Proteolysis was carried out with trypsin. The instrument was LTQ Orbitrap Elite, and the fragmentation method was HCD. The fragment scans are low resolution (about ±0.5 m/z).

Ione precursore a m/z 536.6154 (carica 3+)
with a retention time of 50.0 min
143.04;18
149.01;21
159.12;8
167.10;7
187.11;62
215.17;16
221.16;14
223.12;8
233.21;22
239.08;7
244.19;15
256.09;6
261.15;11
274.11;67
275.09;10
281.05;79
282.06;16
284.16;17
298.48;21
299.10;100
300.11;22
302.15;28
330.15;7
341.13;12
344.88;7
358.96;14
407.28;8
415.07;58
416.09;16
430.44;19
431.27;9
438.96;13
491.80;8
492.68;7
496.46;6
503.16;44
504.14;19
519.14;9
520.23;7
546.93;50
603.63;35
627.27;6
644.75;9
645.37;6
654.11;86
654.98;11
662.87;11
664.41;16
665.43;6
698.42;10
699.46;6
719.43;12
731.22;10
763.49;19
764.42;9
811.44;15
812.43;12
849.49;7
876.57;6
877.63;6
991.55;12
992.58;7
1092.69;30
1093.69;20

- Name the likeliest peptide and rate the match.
  DWTITDIVEKYPK (confident, 99%)

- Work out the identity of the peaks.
  654.11 (y11^2), 274.11 (a2), 546.93 (y9^2), 603.63 (y10^2), 1092.69 (y9), 302.15 (b2), 1093.69 (y9 13C), 763.49 (y6), 284.16 (b2-H2O), 664.41 (y5), 244.19 (y2), 438.96 (y7^2), 991.55 (y8), 731.22 (b12^2), 764.42 (y6 13C), 159.12 (imm. W), 407.28 (y3), 992.58 (y8 13C), 665.43 (y5 13C), 876.57 (y7), 496.46 (y8^2)

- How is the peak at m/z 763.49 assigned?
  That's y6 at m/z 763.49, in other words the last 6 residues (VEKYPK), charge 1+.

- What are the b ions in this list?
  b2 and b12.

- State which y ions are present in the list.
  y2, y3, y5, y6, y7, y8, y9, y10 and y11.